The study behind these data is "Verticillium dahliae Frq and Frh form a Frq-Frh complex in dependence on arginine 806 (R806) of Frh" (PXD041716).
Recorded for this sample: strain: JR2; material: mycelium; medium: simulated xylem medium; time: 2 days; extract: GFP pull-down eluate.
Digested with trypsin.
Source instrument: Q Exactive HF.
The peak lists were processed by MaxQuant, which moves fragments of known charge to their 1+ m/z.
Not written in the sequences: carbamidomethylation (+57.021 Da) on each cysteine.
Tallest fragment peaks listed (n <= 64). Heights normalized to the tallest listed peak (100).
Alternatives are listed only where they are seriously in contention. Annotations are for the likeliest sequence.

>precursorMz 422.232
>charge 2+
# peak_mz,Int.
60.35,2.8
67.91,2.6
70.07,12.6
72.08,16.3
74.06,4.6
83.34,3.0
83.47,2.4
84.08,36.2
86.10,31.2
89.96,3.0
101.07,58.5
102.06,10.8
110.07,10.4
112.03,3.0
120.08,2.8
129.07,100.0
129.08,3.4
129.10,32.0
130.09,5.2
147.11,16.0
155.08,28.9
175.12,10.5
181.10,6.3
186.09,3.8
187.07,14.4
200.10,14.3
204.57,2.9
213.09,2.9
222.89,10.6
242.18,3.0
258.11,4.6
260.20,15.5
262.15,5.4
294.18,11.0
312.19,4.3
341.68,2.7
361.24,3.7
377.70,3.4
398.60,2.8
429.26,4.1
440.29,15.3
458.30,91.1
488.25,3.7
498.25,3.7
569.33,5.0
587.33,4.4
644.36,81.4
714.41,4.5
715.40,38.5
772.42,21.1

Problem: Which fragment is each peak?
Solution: 147.11: y1, 260.20: y2, 361.24: y3, 458.30: y4, 587.33: y5, 294.18: y5++, 644.36: y6, 715.40: y7, 772.42: y8, 129.07: b2, 200.10: b3, 129.10: y1-H2O, 130.09: y1-NH3, 242.18: y2-H2O, 440.29: y4-H2O, 569.33: y5-H2O, 377.70: y8-H2O++, 101.07: a2, 186.09: GAG internal, 187.07: GE internal, 258.11: AGE internal, 312.19: PTL internal, 70.07: imm. P, 74.06: imm. T, 84.08: imm. K-NH3, 86.10: imm. L/I, 102.06: imm. E

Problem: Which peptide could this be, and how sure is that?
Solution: AGAGEPTLK
Probability: 0.99
Runners-up: none found